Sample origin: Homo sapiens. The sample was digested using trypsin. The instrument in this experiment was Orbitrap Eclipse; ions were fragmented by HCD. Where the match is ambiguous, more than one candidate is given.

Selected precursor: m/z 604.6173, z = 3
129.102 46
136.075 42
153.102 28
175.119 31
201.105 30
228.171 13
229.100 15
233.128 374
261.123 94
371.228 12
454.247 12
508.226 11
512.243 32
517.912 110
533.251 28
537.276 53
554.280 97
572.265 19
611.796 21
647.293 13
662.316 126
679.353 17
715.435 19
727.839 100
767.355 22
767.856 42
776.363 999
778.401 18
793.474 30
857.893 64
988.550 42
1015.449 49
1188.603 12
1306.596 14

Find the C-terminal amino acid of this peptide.
Arginine (R).

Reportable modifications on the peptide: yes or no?
No modifications to list.

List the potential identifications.
PYPMTDAERVDQAYR
Confidence: very high
Also possible: nothing close

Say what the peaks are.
{"imm(Y)": 136.075, "y1": 175.119, "int. PM-CO": 201.105, "int. PM": 229.100, "a2": 233.128, "b2": 261.123, "y13+++": 517.912, "y4": 537.276, "y9++": 554.280, "b10-NH3++": 572.265, "y10++": 611.796, "y11++": 662.316, "y12++": 727.839, "y13-H2O++": 767.355, "y13-NH3++": 767.856, "y13++": 776.363, "y14++": 857.893, "y11-NH3": 1306.596}